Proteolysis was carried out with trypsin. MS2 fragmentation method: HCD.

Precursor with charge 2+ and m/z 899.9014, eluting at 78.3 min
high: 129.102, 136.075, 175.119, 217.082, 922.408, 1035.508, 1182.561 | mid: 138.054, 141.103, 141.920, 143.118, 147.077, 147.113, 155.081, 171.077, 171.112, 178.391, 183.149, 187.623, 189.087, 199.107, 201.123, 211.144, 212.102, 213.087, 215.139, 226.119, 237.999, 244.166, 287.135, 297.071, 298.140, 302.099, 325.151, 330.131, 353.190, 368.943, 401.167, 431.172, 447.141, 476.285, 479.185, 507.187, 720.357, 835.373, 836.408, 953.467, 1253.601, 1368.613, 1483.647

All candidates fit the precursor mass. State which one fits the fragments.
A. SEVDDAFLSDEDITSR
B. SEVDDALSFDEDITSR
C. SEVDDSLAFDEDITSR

Answer A: SEVDDAFLSDEDITSR. The matched b and y ions number 12 for A, 10 for B and 9 for C.

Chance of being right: 0.99
Annotation: 175.119: y1 | 189.087: a2 | 201.123: int LS | 215.139: int IT | 217.082: b2 | 298.140: b3-H2O | 302.099: int DDA | 330.131: int VDD | 401.167: int VDDA | 431.172: b4 | 476.285: y4 | 720.357: y6 | 835.373: y7 | 922.408: y8 | 1035.508: y9 | 1182.561: y10 | 1253.601: y11 | 1368.613: y12 | 1483.647: y13